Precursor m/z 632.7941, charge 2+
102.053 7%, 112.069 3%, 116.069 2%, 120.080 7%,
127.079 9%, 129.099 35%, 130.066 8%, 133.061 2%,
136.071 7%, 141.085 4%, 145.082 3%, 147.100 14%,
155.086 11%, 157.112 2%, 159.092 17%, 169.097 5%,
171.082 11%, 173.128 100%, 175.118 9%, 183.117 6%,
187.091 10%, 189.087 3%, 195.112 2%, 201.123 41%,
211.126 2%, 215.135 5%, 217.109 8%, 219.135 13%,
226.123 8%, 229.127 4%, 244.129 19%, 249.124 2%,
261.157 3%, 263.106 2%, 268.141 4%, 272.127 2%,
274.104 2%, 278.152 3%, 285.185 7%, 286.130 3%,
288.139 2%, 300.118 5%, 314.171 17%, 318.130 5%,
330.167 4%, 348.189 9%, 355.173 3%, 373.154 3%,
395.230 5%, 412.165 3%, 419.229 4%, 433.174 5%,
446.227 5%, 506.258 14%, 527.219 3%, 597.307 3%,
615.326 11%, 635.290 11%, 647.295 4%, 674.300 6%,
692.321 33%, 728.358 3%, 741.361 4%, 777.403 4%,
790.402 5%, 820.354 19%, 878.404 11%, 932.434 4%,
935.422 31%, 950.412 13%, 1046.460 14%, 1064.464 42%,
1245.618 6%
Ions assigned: 261.157 y2 +NK, 348.189 y3 +S, 419.229 y4 +A, 506.258 y5 +S, 635.290 y6 +E, 692.321 y7 +G, 878.404 y8 +W, 935.422 y9 +G, 1064.464 y10 +E, 201.123 b2 +TV, 330.167 b3 +E, 244.129 y2-NH3, 674.300 y7-H2O, 1046.460 y10-H2O, 173.128 a2, 274.104 internal-GES, 373.154 internal-EGW, 159.092 imm W
Candidates, best first: {"TVEGWGESASNK": "99%"}
PTMs: none; Error: +0.4 ppm; Backbone bonds with an ion: 9 of 11; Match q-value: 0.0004; Measured neutral mass: 1263.574 Da

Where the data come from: Enzyme: trypsin.